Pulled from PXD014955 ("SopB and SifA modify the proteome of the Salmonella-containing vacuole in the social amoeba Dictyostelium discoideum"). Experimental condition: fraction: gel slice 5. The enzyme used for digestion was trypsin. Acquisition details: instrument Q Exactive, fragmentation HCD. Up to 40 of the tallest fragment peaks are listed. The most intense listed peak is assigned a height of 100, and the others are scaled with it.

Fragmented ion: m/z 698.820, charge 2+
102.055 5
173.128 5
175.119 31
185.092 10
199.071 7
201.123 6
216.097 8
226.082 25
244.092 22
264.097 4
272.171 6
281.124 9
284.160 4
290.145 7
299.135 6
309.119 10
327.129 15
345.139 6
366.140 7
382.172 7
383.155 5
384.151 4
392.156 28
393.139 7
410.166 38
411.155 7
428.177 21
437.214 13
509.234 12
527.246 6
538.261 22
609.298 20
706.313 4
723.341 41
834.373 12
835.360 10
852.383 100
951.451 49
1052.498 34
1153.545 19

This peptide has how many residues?
Peptide length = 12 residues.

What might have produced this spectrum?
ENTTVENATFDR (very strong)

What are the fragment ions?
y1 at 175.119; y2 at 290.145; y3 at 437.214; y4 at 538.261; y5 at 609.298; y6 at 723.341; y7 at 852.383; y8 at 951.451; y9 at 1052.498; y10 at 1153.545; b2 at 244.092; b3 at 345.139; y6-NH3 at 706.313; y7-H2O at 834.373; y7-NH3 at 835.360; b2-H2O at 226.082; b3-H2O at 327.129; b4-H2O at 428.177; b5-H2O at 527.246; a1 at 102.055; a2 at 216.097; int TV-CO at 173.128; int TV at 201.123

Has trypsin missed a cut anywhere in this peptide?
No.

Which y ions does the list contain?
y1, y2, y3, y4, y5, y6, y7, y8, y9 and y10.